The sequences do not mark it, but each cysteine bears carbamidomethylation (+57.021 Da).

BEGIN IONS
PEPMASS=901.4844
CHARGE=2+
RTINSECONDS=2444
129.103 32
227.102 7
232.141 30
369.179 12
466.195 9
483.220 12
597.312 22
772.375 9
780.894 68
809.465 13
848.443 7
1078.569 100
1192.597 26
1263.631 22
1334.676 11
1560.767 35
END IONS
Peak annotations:
232.141 → y2
597.312 → y5
809.465 → y7
1078.569 → y10
1192.597 → y11
1263.631 → y12
1334.676 → y13
1560.767 → y15
780.894 → y15++
772.375 → y15-NH3++
227.102 → internal-PE
369.179 → internal-PEAA
483.220 → internal-PEAAN
Best candidate: LKPEAANPGDIVHIDGR
P(correct): 99%
Close rivals: none found
Formula: C78H128N24O25
Calculated mass: 1800.9482 Da
Backbone bonds with an ion: 8 of 16
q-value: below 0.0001
Protein match: tRNA-specific 2-thiouridylase MnmA (mnmA, Q57BT1)
Position in protein: 224-240
Order not fixed by the main ion series: L1-K2, P3-E4, P8-D10, I11-V12, H13-D15, G16-R17

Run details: The analysed material came from Brucella abortus. Recorded for this sample: strain: 104-M; material: cells. The proteins had been digested by trypsin. Acquisition was done on Q Exactive.